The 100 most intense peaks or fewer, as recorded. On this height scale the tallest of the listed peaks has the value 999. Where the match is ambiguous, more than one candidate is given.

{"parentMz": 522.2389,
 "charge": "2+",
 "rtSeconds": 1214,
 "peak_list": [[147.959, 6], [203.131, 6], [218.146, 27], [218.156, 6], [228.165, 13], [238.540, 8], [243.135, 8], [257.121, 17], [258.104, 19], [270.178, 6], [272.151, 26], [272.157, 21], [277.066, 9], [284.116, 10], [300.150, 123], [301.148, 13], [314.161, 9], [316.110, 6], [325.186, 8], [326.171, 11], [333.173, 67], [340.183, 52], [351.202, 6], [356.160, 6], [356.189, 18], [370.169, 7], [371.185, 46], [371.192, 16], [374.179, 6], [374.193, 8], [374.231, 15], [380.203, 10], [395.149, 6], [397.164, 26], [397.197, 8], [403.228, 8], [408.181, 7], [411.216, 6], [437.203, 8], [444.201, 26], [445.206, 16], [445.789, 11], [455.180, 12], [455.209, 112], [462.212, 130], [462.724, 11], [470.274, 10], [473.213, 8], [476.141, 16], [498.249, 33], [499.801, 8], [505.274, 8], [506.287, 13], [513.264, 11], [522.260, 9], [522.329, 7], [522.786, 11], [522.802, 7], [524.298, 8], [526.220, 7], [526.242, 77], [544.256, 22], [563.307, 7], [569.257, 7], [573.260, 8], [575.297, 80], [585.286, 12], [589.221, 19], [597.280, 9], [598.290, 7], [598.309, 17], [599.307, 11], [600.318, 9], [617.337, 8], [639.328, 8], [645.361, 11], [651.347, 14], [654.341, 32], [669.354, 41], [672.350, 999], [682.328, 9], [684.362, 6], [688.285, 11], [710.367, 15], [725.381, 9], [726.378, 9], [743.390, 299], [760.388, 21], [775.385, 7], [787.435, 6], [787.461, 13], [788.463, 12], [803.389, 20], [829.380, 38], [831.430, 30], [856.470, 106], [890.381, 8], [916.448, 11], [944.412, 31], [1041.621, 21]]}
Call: VDC[Carbamidomethyl]AELVHT 90%
Mods: carbamidomethylation on C3 | Formula: C43H70N12O16S | Intensity explained: 7% | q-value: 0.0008 | Precursor neutral mass: 1042.463 Da
Peak labels:
257.12 → y2
326.17 → y6-H2O(2+)
356.19 → y3
462.72 → b8(2+)
598.31 → y5
599.31 → y5 iso1
651.35 → y6-H2O
669.35 → y6
688.29 → b6
829.38 → y7
944.41 → y8

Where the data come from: The sample was digested using trypsin.